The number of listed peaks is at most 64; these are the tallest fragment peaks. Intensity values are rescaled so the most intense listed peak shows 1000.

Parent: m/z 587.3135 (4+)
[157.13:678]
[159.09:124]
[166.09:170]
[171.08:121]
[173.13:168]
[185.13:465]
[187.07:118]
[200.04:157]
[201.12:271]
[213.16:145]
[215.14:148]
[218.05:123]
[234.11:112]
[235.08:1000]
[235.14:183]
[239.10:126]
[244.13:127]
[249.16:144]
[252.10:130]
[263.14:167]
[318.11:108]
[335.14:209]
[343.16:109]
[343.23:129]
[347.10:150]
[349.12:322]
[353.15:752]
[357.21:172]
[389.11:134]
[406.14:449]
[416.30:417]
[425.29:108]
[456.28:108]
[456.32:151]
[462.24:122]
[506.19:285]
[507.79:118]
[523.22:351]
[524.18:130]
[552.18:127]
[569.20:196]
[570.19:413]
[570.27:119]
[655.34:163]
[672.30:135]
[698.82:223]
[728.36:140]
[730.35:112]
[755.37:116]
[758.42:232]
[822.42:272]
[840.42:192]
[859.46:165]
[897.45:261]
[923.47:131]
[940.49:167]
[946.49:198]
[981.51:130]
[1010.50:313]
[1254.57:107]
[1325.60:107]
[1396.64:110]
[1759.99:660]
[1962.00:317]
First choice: AIVTPGKGILAADESTGSM(+15.99)DKRL, 99%
Formula: C99H172N28O35S; Monoisotopic mass: 2345.2261 Da; Error: -0.5 ppm; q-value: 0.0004; Source protein: Fructose-bisphosphate aldolase 1 (aldo-1, P54216); Organism: Caenorhabditis elegans; Precursor neutral mass: 2345.225 Da
Marked peaks: a2 (157.13); b2 (185.13); y3 (416.30); y8++ (462.24); y10++ (570.27); y13++ (698.82); y14++ (755.37); y7-CH4SO (758.42); y7 (822.42); y16++ (840.42); y8-CH4SO (859.46); y8 (923.47); y19++ (981.51); y9 (1010.50); y11 (1254.57); y12 (1325.60); y13 (1396.64); y19 (1962.00)

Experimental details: The analysed material came from Caenorhabditis elegans. Recorded for this sample: strain: syp-4::ha(ie29); gfp::cosa-1(meIs8); genotype: HA-tagged SYP-4, GFP-tagged COSA-1; material: meiotic nuclei from germline; time: young adult (48 hours after L1); medium: peptone-enriched nematode growth medium with E. coli OP50; treatment: bait: anti-HA antibody (SYP-4::HA); extract: anti-HA immunoprecipitation, in-gel digestion. Proteolytic enzyme: chymotrypsin.